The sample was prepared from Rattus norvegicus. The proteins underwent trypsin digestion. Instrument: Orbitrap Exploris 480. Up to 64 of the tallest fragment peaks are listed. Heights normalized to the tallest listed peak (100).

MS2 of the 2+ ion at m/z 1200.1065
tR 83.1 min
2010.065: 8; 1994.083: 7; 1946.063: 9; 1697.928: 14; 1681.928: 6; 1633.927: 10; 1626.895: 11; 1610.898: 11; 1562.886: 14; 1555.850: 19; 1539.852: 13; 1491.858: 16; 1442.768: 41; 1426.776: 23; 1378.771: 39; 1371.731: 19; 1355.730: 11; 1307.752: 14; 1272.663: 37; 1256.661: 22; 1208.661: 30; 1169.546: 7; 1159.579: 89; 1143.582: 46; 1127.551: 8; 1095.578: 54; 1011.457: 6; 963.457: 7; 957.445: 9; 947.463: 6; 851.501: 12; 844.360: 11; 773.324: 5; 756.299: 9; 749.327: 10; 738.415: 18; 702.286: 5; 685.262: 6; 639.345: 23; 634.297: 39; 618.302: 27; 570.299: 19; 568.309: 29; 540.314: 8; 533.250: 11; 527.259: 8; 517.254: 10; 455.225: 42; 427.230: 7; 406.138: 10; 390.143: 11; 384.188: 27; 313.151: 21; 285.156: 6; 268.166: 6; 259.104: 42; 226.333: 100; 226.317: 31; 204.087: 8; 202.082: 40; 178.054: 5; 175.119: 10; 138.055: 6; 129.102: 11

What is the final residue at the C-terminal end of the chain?
It is arginine (R).

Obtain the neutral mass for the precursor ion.
2398.198 Da, found by subtracting 1.00728 from the m/z and multiplying the difference by 2.

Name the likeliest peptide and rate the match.
NSGMPSGAAAIAVLPVTLDTPM[+15.9949]NR (prob. 0.99)

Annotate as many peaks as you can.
[(175.119, "y1"), (202.082, "b2"), (259.104, "b3"), (313.151, "internal PSGA"), (384.188, "internal PSGAA"), (390.143, "b4"), (455.225, "internal PSGAAA"), (533.250, "y4"), (570.299, "y5-CH4SO"), (634.297, "y5"), (685.262, "b8-NH3"), (702.286, "b8"), (749.327, "y6"), (756.299, "b9-NH3"), (773.324, "b9"), (844.360, "b10"), (957.445, "b11"), (963.457, "y8"), (1011.457, "b12-NH3"), (1095.578, "y10-CH4SO"), (1127.551, "b13"), (1159.579, "y10"), (1208.661, "y11-CH4SO"), (1272.663, "y11"), (1371.731, "y12"), (1378.771, "y13-CH4SO"), (1442.768, "y13"), (1491.858, "y14-CH4SO"), (1555.850, "y14"), (1562.886, "y15-CH4SO"), (1626.895, "y15"), (1633.927, "y16-CH4SO"), (1697.928, "y16"), (1946.063, "y20-CH4SO"), (2010.065, "y20")]

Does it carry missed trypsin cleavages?
Missed sites: 0.

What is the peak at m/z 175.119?
The ion y1 accounts for m/z 175.119: the last residue (R), charge 1+.

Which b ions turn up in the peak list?
b2, b3, b4, b8, b9, b10, b11 and b13.